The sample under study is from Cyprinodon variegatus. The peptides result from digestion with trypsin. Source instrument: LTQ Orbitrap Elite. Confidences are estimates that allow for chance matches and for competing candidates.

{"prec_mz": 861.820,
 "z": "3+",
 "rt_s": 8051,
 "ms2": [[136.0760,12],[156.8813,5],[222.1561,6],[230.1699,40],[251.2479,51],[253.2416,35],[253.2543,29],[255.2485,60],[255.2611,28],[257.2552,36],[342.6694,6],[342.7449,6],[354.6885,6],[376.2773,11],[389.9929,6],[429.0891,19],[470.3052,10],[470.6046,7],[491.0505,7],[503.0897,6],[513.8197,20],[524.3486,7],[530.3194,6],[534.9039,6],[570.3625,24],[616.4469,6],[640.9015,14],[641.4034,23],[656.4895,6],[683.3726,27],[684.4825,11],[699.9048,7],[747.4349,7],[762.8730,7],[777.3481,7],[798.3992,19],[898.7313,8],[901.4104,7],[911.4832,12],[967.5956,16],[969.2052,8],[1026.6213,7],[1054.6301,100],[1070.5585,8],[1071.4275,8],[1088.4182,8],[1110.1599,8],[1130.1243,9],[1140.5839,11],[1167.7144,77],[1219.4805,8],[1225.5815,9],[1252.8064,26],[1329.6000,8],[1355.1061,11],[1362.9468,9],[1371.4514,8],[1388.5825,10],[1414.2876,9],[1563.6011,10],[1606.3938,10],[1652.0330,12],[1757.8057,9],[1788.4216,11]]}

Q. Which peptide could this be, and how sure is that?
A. (+229.16)-PK(+229.16)PGESLLYAGTIDC(+57.02)FK(+229.16)
Confidence in the match: very strong, 99%
Alternative assignments: none

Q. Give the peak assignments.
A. immonium Y 136.0760, tag ion 230.1699, b2 2+ 342.7449, y1 376.2773, b8 2+ 640.9015, a2 656.4895, y3 683.3726, b2 684.4825, y4 798.3992, y5 911.4832, b5 967.5956, b6 1054.6301, y8 1140.5839, b7 1167.7144

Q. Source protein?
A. Mitochondrial carnitine/acylcarnitine carrier protein (A0A3Q2CPA1), residues 44 to 60; it is shared, with other genes numbering 1.

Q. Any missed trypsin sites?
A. Zero missed sites.

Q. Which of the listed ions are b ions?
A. b2, b5, b6, b7 and b8.

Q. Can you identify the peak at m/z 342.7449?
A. mz=342.7449; ion=b2 2+; description=the first 2 residues (PK), charge 2+